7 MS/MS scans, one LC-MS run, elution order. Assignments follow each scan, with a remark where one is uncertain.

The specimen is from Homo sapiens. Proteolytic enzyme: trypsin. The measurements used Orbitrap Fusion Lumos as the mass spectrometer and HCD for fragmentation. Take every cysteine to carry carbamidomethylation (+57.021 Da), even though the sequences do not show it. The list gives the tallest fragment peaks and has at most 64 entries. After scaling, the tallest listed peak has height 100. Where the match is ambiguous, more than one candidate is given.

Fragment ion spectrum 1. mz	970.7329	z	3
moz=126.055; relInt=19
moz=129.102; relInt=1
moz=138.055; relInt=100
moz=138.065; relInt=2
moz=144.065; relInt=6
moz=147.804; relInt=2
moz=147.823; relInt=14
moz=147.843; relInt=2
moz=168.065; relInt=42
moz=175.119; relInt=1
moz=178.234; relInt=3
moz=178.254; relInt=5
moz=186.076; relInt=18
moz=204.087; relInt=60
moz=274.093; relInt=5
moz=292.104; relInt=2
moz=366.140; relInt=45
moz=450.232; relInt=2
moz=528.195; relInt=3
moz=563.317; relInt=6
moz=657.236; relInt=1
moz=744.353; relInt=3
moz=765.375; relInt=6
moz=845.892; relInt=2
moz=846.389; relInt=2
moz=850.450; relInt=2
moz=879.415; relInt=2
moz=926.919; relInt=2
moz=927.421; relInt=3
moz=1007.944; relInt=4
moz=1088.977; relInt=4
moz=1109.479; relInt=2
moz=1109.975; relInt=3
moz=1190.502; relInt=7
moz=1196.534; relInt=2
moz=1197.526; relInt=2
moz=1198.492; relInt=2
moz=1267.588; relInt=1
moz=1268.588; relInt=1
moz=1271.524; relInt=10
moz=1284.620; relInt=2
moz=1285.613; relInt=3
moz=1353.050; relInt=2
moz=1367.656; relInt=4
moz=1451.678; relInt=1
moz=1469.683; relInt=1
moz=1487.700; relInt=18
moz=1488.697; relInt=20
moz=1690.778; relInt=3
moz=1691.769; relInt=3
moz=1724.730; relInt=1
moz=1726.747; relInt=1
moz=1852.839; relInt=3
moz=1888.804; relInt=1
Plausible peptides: unknown

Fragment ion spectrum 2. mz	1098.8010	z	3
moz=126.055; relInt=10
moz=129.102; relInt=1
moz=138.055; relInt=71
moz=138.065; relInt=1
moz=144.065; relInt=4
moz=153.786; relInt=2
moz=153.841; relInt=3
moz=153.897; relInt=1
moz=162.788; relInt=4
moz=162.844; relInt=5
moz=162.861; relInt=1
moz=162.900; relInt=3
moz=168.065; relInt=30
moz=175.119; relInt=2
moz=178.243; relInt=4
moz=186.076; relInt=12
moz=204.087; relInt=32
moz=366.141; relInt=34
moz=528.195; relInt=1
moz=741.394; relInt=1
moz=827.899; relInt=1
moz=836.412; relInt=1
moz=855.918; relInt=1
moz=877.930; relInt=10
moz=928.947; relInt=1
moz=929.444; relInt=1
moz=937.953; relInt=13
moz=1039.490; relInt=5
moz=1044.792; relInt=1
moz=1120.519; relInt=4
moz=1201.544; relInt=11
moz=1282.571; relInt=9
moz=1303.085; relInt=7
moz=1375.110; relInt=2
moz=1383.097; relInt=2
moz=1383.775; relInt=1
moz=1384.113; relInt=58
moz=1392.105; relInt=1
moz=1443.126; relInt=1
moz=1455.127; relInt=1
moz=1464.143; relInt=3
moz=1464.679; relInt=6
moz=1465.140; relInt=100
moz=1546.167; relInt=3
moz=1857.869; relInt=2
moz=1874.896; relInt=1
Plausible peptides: no confident match

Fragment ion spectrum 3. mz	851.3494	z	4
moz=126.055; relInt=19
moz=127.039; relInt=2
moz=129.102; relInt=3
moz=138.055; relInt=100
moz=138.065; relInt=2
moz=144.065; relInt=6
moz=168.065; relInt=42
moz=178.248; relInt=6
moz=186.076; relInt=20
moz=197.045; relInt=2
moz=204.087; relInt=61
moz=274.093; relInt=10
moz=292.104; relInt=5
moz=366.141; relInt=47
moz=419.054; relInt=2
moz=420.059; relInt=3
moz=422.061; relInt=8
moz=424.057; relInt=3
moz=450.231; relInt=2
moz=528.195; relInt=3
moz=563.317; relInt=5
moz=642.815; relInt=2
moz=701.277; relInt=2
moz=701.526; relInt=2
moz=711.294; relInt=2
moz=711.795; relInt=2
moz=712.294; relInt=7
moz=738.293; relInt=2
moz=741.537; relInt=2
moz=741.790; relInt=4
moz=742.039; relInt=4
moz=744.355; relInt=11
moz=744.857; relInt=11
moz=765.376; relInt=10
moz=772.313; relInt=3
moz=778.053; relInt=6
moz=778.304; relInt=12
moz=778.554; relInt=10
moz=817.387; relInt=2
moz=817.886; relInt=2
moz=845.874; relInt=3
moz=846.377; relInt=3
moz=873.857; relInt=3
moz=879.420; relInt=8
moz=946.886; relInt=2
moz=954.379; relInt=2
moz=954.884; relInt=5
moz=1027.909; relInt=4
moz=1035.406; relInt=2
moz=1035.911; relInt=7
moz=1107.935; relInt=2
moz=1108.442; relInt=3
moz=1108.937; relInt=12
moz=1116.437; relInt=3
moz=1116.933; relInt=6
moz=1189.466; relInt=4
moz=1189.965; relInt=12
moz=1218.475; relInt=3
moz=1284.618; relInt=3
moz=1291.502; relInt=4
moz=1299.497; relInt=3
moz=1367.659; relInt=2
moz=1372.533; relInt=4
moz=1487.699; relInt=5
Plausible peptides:
#1 YKNNSDISSTR plus an N-glycan near 2118 Da; its composition is open (highly likely)
Explained peaks:
moz=126.055; relInt=19; ann=unknown
moz=127.039; relInt=2; ann=unknown
moz=129.102; relInt=3; ann=unknown
moz=138.055; relInt=100; ann=oxonium HexNAc fragment
moz=138.065; relInt=2; ann=unknown
moz=144.065; relInt=6; ann=oxonium HexNAc fragment
moz=168.065; relInt=42; ann=oxonium HexNAc-2H2O
moz=178.248; relInt=6; ann=unknown
moz=186.076; relInt=20; ann=oxonium HexNAc-H2O
moz=197.045; relInt=2; ann=unknown
moz=204.087; relInt=61; ann=oxonium HexNAc
moz=274.093; relInt=10; ann=unknown
moz=292.104; relInt=5; ann=unknown
moz=366.141; relInt=47; ann=oxonium HexHexNAc
moz=419.054; relInt=2; ann=unknown
moz=420.059; relInt=3; ann=unknown
moz=422.061; relInt=8; ann=unknown
moz=424.057; relInt=3; ann=unknown
moz=450.231; relInt=2; ann=y4
moz=528.195; relInt=3; ann=oxonium Hex2HexNAc
moz=563.317; relInt=5; ann=y5
moz=642.815; relInt=2; ann=Y0++
moz=701.277; relInt=2; ann=unknown
moz=701.526; relInt=2; ann=unknown
moz=711.294; relInt=2; ann=unknown
moz=711.795; relInt=2; ann=unknown
moz=712.294; relInt=7; ann=unknown
moz=738.293; relInt=2; ann=unknown
moz=741.537; relInt=2; ann=unknown
moz=741.790; relInt=4; ann=unknown
moz=742.039; relInt=4; ann=unknown
moz=744.355; relInt=11; ann=Y1++
moz=744.857; relInt=11; ann=Y1++ iso1
moz=765.376; relInt=10; ann=y7
moz=772.313; relInt=3; ann=unknown
moz=778.053; relInt=6; ann=unknown
moz=778.304; relInt=12; ann=unknown
moz=778.554; relInt=10; ann=unknown
moz=817.387; relInt=2; ann=b7-H2O
moz=817.886; relInt=2; ann=unknown
moz=845.874; relInt=3; ann=unknown
moz=846.377; relInt=3; ann=unknown
moz=873.857; relInt=3; ann=unknown
moz=879.420; relInt=8; ann=y8
moz=946.886; relInt=2; ann=unknown
moz=954.379; relInt=2; ann=unknown
moz=954.884; relInt=5; ann=unknown
moz=1027.909; relInt=4; ann=unknown
moz=1035.406; relInt=2; ann=unknown
moz=1035.911; relInt=7; ann=unknown
moz=1107.935; relInt=2; ann=unknown
moz=1108.442; relInt=3; ann=unknown
moz=1108.937; relInt=12; ann=unknown
moz=1116.437; relInt=3; ann=unknown
moz=1116.933; relInt=6; ann=unknown
moz=1189.466; relInt=4; ann=unknown
moz=1189.965; relInt=12; ann=unknown
moz=1218.475; relInt=3; ann=unknown
moz=1284.618; relInt=3; ann=Y0
moz=1291.502; relInt=4; ann=unknown
moz=1299.497; relInt=3; ann=unknown
moz=1367.659; relInt=2; ann=unknown
moz=1372.533; relInt=4; ann=unknown
moz=1487.699; relInt=5; ann=Y1

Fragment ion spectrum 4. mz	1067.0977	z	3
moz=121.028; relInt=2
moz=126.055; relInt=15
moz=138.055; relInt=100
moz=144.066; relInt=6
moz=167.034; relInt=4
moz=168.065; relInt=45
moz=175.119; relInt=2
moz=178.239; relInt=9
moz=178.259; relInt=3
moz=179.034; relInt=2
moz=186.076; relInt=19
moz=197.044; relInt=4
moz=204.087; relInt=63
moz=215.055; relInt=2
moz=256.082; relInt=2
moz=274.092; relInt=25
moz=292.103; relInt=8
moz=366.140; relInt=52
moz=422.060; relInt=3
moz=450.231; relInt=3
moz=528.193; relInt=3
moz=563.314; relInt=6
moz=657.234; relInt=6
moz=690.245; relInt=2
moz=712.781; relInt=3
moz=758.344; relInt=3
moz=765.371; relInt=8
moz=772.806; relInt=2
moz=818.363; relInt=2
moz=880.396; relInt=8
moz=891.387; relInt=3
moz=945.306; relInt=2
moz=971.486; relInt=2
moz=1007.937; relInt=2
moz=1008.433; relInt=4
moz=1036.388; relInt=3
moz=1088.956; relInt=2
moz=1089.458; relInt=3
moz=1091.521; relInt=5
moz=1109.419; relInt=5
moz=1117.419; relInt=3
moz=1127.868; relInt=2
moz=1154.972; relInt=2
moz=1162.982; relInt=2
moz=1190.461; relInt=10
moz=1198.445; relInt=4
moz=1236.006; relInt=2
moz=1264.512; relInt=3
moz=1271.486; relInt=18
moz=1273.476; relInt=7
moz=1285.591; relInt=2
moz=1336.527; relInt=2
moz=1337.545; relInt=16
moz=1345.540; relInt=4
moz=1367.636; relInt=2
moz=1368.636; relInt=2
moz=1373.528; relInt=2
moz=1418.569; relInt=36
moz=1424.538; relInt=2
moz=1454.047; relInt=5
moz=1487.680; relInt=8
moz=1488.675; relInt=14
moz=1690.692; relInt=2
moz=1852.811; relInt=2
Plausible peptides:
#1 YKN(+1913.68)NSDISSTR at M+1 (highly likely)
Modifications: an N-glycan of composition HexNAc4Hex5NeuAc1 on N3 | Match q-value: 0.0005
Explained peaks:
moz=121.028; relInt=2; ann=unknown
moz=126.055; relInt=15; ann=unknown
moz=138.055; relInt=100; ann=oxonium HexNAc fragment
moz=144.066; relInt=6; ann=oxonium HexNAc fragment
moz=167.034; relInt=4; ann=unknown
moz=168.065; relInt=45; ann=oxonium HexNAc-2H2O
moz=175.119; relInt=2; ann=y1
moz=178.239; relInt=9; ann=unknown
moz=178.259; relInt=3; ann=unknown
moz=179.034; relInt=2; ann=unknown
moz=186.076; relInt=19; ann=oxonium HexNAc-H2O
moz=197.044; relInt=4; ann=unknown
moz=204.087; relInt=63; ann=oxonium HexNAc
moz=215.055; relInt=2; ann=unknown
moz=256.082; relInt=2; ann=unknown
moz=274.092; relInt=25; ann=oxonium NeuAc-H2O
moz=292.103; relInt=8; ann=oxonium NeuAc
moz=366.140; relInt=52; ann=oxonium HexHexNAc
moz=422.060; relInt=3; ann=unknown
moz=450.231; relInt=3; ann=y4
moz=528.193; relInt=3; ann=oxonium Hex2HexNAc
moz=563.314; relInt=6; ann=y5
moz=657.234; relInt=6; ann=oxonium HexHexNAcNeuAc
moz=690.245; relInt=2; ann=unknown
moz=712.781; relInt=3; ann=unknown
moz=758.344; relInt=3; ann=unknown
moz=765.371; relInt=8; ann=y7
moz=772.806; relInt=2; ann=unknown
moz=818.363; relInt=2; ann=b7-NH3
moz=880.396; relInt=8; ann=unknown
moz=891.387; relInt=3; ann=unknown
moz=945.306; relInt=2; ann=unknown
moz=971.486; relInt=2; ann=unknown
moz=1007.937; relInt=2; ann=Y4++
moz=1008.433; relInt=4; ann=Y4++ iso1
moz=1036.388; relInt=3; ann=unknown
moz=1088.956; relInt=2; ann=Y5++
moz=1089.458; relInt=3; ann=Y5++ iso1
moz=1091.521; relInt=5; ann=unknown
moz=1109.419; relInt=5; ann=unknown
moz=1117.419; relInt=3; ann=unknown
moz=1127.868; relInt=2; ann=unknown
moz=1154.972; relInt=2; ann=unknown
moz=1162.982; relInt=2; ann=unknown
moz=1190.461; relInt=10; ann=unknown
moz=1198.445; relInt=4; ann=unknown
moz=1236.006; relInt=2; ann=unknown
moz=1264.512; relInt=3; ann=unknown
moz=1271.486; relInt=18; ann=unknown
moz=1273.476; relInt=7; ann=unknown
moz=1285.591; relInt=2; ann=unknown
moz=1336.527; relInt=2; ann=unknown
moz=1337.545; relInt=16; ann=unknown
moz=1345.540; relInt=4; ann=unknown
moz=1367.636; relInt=2; ann=unknown
moz=1368.636; relInt=2; ann=unknown
moz=1373.528; relInt=2; ann=unknown
moz=1418.569; relInt=36; ann=unknown
moz=1424.538; relInt=2; ann=unknown
moz=1454.047; relInt=5; ann=unknown
moz=1487.680; relInt=8; ann=Y1
moz=1488.675; relInt=14; ann=Y1 iso1
moz=1690.692; relInt=2; ann=unknown
moz=1852.811; relInt=2; ann=Y3

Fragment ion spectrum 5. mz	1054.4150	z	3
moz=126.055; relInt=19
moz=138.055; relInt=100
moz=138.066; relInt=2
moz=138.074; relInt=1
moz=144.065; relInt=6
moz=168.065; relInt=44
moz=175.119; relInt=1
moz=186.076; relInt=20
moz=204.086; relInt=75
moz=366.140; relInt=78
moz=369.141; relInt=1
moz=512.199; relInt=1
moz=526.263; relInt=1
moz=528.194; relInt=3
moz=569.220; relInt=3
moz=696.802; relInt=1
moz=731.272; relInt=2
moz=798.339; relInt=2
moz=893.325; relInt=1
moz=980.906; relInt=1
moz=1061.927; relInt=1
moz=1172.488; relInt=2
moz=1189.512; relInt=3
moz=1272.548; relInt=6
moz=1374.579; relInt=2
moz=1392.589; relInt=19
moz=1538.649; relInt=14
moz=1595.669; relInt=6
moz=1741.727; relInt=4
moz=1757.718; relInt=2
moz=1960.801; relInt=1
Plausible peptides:
#1 EEQYN(+1971.72)STYR (highly likely)
Modifications: an N-glycan of composition HexNAc5Hex5Fuc1 on N5 | Precursor error: -0.1 ppm | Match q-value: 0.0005
Explained peaks:
moz=126.055; relInt=19; ann=unknown
moz=138.055; relInt=100; ann=oxonium HexNAc fragment
moz=138.066; relInt=2; ann=unknown
moz=138.074; relInt=1; ann=unknown
moz=144.065; relInt=6; ann=oxonium HexNAc fragment
moz=168.065; relInt=44; ann=oxonium HexNAc-2H2O
moz=175.119; relInt=1; ann=y1
moz=186.076; relInt=20; ann=oxonium HexNAc-H2O
moz=204.086; relInt=75; ann=oxonium HexNAc
moz=366.140; relInt=78; ann=oxonium HexHexNAc
moz=369.141; relInt=1; ann=b3-H2O
moz=512.199; relInt=1; ann=oxonium HexHexNAcFuc
moz=526.263; relInt=1; ann=y4
moz=528.194; relInt=3; ann=oxonium Hex2HexNAc
moz=569.220; relInt=3; ann=unknown
moz=696.802; relInt=1; ann=Y1++
moz=731.272; relInt=2; ann=unknown
moz=798.339; relInt=2; ann=Y2++
moz=893.325; relInt=1; ann=unknown
moz=980.906; relInt=1; ann=unknown
moz=1061.927; relInt=1; ann=unknown
moz=1172.488; relInt=2; ann=unknown
moz=1189.512; relInt=3; ann=Y0
moz=1272.548; relInt=6; ann=unknown
moz=1374.579; relInt=2; ann=unknown
moz=1392.589; relInt=19; ann=Y1
moz=1538.649; relInt=14; ann=Y1+Fuc
moz=1595.669; relInt=6; ann=Y2
moz=1741.727; relInt=4; ann=Y2+Fuc
moz=1757.718; relInt=2; ann=Y3
moz=1960.801; relInt=1; ann=unknown

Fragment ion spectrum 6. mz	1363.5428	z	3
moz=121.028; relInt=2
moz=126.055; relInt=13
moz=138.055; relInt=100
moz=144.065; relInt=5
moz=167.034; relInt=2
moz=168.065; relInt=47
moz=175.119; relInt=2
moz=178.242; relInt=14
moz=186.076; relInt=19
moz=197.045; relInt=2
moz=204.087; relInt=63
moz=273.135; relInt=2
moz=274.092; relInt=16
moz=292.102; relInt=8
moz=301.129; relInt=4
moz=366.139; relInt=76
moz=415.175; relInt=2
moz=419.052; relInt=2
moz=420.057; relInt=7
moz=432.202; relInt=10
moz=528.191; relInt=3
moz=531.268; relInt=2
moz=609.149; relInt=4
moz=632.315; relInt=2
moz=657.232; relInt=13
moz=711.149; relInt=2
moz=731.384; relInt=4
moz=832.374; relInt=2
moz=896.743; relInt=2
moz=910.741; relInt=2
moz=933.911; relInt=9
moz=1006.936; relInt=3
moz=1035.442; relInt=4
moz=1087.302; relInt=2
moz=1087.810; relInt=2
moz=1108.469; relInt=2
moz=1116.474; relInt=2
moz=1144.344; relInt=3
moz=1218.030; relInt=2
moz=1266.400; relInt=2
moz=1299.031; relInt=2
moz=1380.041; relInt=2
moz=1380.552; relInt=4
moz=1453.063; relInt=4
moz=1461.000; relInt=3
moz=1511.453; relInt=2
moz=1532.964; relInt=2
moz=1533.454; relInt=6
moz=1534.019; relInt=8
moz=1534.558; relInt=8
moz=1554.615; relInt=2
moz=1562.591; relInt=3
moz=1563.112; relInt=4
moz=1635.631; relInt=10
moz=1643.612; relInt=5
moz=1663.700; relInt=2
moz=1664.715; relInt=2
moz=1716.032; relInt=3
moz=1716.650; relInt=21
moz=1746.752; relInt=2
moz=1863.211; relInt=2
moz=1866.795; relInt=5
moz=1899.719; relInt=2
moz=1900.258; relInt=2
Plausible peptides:
#1 HYTN(+2424.87)SSQDVTVPCR (highly likely)
Modifications: an N-glycan of composition HexNAc5Hex6Fuc1NeuAc1 on N4 | Precursor error: -0.6 ppm | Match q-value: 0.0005
Explained peaks:
moz=121.028; relInt=2; ann=unknown
moz=126.055; relInt=13; ann=unknown
moz=138.055; relInt=100; ann=oxonium HexNAc fragment
moz=144.065; relInt=5; ann=oxonium HexNAc fragment
moz=167.034; relInt=2; ann=unknown
moz=168.065; relInt=47; ann=oxonium HexNAc-2H2O
moz=175.119; relInt=2; ann=y1
moz=178.242; relInt=14; ann=unknown
moz=186.076; relInt=19; ann=oxonium HexNAc-H2O
moz=197.045; relInt=2; ann=unknown
moz=204.087; relInt=63; ann=oxonium HexNAc
moz=273.135; relInt=2; ann=a2
moz=274.092; relInt=16; ann=oxonium NeuAc-H2O
moz=292.102; relInt=8; ann=oxonium NeuAc
moz=301.129; relInt=4; ann=b2
moz=366.139; relInt=76; ann=oxonium HexHexNAc
moz=415.175; relInt=2; ann=y3-NH3
moz=419.052; relInt=2; ann=unknown
moz=420.057; relInt=7; ann=unknown
moz=432.202; relInt=10; ann=y3
moz=528.191; relInt=3; ann=oxonium Hex2HexNAc
moz=531.268; relInt=2; ann=y4
moz=609.149; relInt=4; ann=unknown
moz=632.315; relInt=2; ann=y5
moz=657.232; relInt=13; ann=oxonium HexHexNAcNeuAc
moz=711.149; relInt=2; ann=unknown
moz=731.384; relInt=4; ann=y6
moz=832.374; relInt=2; ann=Y0++
moz=896.743; relInt=2; ann=unknown
moz=910.741; relInt=2; ann=unknown
moz=933.911; relInt=9; ann=Y1++
moz=1006.936; relInt=3; ann=Y1+Fuc++
moz=1035.442; relInt=4; ann=unknown
moz=1087.302; relInt=2; ann=unknown
moz=1087.810; relInt=2; ann=unknown
moz=1108.469; relInt=2; ann=unknown
moz=1116.474; relInt=2; ann=unknown
moz=1144.344; relInt=3; ann=unknown
moz=1218.030; relInt=2; ann=unknown
moz=1266.400; relInt=2; ann=unknown
moz=1299.031; relInt=2; ann=unknown
moz=1380.041; relInt=2; ann=unknown
moz=1380.552; relInt=4; ann=unknown
moz=1453.063; relInt=4; ann=unknown
moz=1461.000; relInt=3; ann=unknown
moz=1511.453; relInt=2; ann=unknown
moz=1532.964; relInt=2; ann=unknown
moz=1533.454; relInt=6; ann=unknown
moz=1534.019; relInt=8; ann=unknown
moz=1534.558; relInt=8; ann=unknown
moz=1554.615; relInt=2; ann=unknown
moz=1562.591; relInt=3; ann=unknown
moz=1563.112; relInt=4; ann=unknown
moz=1635.631; relInt=10; ann=unknown
moz=1643.612; relInt=5; ann=unknown
moz=1663.700; relInt=2; ann=unknown
moz=1664.715; relInt=2; ann=unknown
moz=1716.032; relInt=3; ann=unknown
moz=1716.650; relInt=21; ann=unknown
moz=1746.752; relInt=2; ann=unknown
moz=1863.211; relInt=2; ann=unknown
moz=1866.795; relInt=5; ann=unknown
moz=1899.719; relInt=2; ann=unknown
moz=1900.258; relInt=2; ann=unknown

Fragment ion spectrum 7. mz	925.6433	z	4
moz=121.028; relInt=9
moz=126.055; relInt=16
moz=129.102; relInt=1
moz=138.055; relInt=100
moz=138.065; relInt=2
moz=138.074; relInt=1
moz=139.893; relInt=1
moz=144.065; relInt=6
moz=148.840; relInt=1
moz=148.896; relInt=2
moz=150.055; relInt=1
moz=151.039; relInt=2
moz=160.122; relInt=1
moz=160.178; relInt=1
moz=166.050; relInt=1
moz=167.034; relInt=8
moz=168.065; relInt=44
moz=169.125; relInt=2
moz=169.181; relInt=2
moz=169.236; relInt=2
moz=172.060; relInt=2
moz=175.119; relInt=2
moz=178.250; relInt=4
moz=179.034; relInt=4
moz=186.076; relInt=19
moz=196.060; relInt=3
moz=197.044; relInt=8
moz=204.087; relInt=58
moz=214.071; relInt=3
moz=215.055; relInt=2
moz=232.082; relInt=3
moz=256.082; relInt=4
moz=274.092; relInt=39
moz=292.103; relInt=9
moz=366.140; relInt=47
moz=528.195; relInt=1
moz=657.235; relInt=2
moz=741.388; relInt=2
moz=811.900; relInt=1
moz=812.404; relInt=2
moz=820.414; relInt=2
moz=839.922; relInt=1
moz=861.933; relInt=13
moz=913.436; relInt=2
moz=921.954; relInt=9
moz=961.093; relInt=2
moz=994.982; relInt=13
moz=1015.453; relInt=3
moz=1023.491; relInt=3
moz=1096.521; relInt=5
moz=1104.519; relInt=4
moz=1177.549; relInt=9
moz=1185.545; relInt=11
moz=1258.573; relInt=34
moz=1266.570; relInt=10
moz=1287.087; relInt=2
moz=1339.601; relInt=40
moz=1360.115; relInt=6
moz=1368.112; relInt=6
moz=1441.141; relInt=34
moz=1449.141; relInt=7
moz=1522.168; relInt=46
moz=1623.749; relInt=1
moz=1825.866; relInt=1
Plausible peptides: unidentified